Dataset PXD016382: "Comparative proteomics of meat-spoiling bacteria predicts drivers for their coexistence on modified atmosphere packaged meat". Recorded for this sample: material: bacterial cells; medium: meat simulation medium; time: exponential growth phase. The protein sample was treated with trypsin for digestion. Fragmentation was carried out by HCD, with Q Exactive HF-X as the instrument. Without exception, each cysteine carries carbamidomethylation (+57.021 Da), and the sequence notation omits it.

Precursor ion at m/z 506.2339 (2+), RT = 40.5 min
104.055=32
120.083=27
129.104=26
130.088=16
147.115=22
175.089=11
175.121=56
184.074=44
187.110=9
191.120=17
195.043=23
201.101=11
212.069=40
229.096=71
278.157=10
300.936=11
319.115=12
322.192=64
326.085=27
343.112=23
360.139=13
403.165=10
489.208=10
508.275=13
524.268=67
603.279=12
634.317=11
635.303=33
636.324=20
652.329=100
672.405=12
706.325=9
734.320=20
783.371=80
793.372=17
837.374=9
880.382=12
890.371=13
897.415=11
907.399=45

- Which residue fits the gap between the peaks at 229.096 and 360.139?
  It works out to 131.043, which fits methionine (M) (residue mass 131.040).

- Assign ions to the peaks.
  104.055: M immonium
120.083: F immonium
175.121: y1
201.101: a2
212.069: b2-NH3
229.096: b2
322.192: y2
343.112: b3-NH3
360.139: b3
524.268: y3
634.317: y4-H2O
635.303: y4-NH3
652.329: y4
783.371: y5
880.382: y6-NH3
897.415: y6

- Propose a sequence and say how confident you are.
  NNMQW[Oxidation]FR
Probability: 0.99

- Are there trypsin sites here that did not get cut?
  None were missed.

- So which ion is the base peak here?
  The signal at m/z 652.329 corresponds to y4, namely the last 4 residues (QWFR), charge 1+.

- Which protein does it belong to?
  Aldehyde-alcohol dehydrogenase (adhE, A0AAW9JXB7, Carnobacterium maltaromaticum), residues 460 to 466.